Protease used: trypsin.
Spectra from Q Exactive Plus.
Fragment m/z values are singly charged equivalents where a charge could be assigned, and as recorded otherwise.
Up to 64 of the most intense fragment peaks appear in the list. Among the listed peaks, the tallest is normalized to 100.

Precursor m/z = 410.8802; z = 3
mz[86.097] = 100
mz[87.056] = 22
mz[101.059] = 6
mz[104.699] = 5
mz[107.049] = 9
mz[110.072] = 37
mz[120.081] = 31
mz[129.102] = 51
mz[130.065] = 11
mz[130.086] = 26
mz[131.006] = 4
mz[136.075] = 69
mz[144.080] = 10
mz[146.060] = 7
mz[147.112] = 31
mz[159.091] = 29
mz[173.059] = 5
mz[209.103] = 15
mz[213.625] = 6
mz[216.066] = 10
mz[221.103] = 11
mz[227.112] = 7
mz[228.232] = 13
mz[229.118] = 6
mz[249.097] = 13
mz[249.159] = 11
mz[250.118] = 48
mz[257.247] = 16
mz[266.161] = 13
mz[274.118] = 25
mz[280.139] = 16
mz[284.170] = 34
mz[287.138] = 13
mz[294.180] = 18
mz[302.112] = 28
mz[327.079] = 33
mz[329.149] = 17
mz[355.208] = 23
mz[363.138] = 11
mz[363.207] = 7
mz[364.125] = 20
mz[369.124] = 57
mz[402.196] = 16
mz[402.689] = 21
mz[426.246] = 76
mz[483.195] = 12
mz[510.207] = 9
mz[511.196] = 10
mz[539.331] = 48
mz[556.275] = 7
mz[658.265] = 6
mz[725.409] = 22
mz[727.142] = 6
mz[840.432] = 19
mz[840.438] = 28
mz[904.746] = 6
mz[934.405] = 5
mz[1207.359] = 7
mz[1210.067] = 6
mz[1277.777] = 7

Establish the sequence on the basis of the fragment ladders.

The precursor ion at m/z 410.8802 carries charge 3+, so its neutral mass is 1229.619 Da.

y series, C-terminal end first, starting from the mass of water plus a proton (19.018):
y1 147.112: +128.094 = K
y2 284.170: +137.058 = H
y3 355.208: +71.038 = A
y4 426.246: +71.038 = A
y5 539.331: +113.085 = L/I
y6 725.409: +186.078 = W
y7 840.438: +115.029 = D
Step from the last y ion to MH+: 390.19 = a gap, not read here

Sequence with mass gaps: <390.19>DWLAAHK. Each L may be isoleucine.

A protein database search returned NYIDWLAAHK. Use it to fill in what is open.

390.19: NYI, 390.190 by calculation
Whole peptide: calculated 1229.619 Da, measured 1229.619.

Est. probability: 0.99
Fragment matches:
86.097 imm L/I
87.056 a1+
110.072 imm H
129.102 y1-H2O+
130.086 y1-NH3+
136.075 imm Y
147.112 y1+
159.091 imm W
209.103 AH internal
213.625 y4++
229.118 ID internal
250.118 a2+
266.161 y2-H2O+
274.118 DW-CO internal
280.139 AAH internal
284.170 y2+
302.112 DW internal
355.208 y3+
363.207 y6++
426.246 y4+
539.331 y5+
725.409 y6+
840.438 y7+